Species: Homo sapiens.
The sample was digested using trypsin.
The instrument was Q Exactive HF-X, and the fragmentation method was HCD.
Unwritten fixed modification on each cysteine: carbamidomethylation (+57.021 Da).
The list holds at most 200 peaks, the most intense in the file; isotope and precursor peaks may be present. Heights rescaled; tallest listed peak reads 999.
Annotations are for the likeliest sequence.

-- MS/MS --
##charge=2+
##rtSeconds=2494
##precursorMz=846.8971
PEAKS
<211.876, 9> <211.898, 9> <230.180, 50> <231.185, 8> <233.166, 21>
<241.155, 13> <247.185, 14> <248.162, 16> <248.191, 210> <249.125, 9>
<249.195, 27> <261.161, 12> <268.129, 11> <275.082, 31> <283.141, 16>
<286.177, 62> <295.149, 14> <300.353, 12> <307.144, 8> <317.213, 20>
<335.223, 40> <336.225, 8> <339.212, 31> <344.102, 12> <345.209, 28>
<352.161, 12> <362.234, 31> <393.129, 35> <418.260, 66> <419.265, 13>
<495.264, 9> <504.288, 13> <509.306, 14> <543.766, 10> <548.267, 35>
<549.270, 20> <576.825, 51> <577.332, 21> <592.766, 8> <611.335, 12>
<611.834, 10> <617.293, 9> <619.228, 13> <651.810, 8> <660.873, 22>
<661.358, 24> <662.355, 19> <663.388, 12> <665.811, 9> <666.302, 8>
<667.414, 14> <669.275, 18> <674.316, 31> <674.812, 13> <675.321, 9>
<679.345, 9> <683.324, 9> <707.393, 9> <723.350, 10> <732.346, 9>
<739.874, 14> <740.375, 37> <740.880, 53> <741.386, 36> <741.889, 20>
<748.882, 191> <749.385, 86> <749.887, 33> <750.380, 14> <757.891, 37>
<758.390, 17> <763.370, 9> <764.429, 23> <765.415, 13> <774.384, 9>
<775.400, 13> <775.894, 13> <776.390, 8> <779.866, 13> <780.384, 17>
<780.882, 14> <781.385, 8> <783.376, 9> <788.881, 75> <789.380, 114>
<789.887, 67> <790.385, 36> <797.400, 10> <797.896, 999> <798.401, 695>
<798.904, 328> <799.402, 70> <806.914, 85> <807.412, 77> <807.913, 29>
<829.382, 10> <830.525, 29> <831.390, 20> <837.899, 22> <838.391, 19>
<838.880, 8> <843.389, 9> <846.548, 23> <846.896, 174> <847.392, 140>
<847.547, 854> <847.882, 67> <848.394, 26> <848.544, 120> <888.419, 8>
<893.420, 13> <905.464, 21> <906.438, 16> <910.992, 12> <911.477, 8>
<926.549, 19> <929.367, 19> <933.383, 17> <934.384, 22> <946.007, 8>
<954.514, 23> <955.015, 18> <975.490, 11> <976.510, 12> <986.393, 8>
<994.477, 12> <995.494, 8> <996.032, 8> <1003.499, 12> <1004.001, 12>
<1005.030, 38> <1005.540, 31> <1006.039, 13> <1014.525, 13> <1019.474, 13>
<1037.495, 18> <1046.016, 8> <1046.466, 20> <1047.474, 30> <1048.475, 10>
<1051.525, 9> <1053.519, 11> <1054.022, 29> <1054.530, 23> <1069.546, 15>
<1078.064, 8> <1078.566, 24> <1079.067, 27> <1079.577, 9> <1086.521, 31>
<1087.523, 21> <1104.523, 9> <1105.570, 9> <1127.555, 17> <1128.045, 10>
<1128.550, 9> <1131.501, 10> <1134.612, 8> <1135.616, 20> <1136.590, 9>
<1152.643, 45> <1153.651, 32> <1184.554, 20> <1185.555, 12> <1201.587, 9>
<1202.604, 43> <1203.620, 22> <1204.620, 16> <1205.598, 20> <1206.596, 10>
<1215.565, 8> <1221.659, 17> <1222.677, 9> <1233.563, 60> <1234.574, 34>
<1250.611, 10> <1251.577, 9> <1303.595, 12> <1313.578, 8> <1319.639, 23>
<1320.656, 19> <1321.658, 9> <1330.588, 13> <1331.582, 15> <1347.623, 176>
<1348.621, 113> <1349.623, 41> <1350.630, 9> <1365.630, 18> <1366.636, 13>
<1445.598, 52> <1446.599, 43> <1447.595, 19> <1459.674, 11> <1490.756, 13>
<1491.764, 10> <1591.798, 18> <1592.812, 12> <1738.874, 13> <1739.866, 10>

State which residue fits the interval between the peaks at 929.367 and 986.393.
It works out to 57.026, which fits glycine (G) (residue mass 57.021).

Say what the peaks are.
y2 +PK[Label:2H(4)] (248.191) | y3 +N (362.234) | y4 +F (509.306) | y7 +GPT (764.429) | y8 +R[Label:13C(6)] (926.549) | y10 +PE (1152.643) | y10(2+) (576.825) | y11 +S[Phospho] (1319.639) | b3 +GGC (275.082) | b8 (929.367) | b9 +G (986.393) | b13 (1445.598) | y2-18 (230.180) | y3-17 (345.209) | y10-17 (1135.616) | y11-98 (1221.659) | y11-98(2+) (611.335) | y11-17(2+) (651.810) | y12-98(2+) (660.873) | y13-98(2+) (740.880) | b7-98 (669.275) | b8-98 (831.390) | b9-98 (888.419) | b11-98 (1086.521) | b11-98(2+) (543.766) | b12-98(2+) (617.293) | b13-98 (1347.623) | b13-98(2+) (674.316) | parent-18(2+) (837.899) | parent(2+) (846.896) | internal TF (249.125) | y2-18+i (231.185) | y2+i (249.195) | y10(2+)+i (577.332) | y11-98(2+)+i (611.834) | b13-98(2+)+i (674.812) | y13-98(2+)+i (741.386) | y13-98(2+)+2i (741.889) | parent(2+)+i (847.392) | b11-98+i (1087.523) | y10+i (1153.651) | b13-98+i (1348.621) | b13-98+2i (1349.623) | b13-98+3i (1350.630) | b13+i (1446.599) | b13+2i (1447.595)

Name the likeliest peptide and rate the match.
* GGCVS[Phospho]PER[Label:13C(6)]GPTFNPK[Label:2H(4)], high

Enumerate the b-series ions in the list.
b3, b8, b9 and b13.

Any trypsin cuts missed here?
Count: 0.

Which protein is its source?
Zinc finger protein 777 (ZNF777, Q9ULD5), residues 600 to 614.

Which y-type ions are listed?
y2, y3, y4, y7, y8, y10 and y11.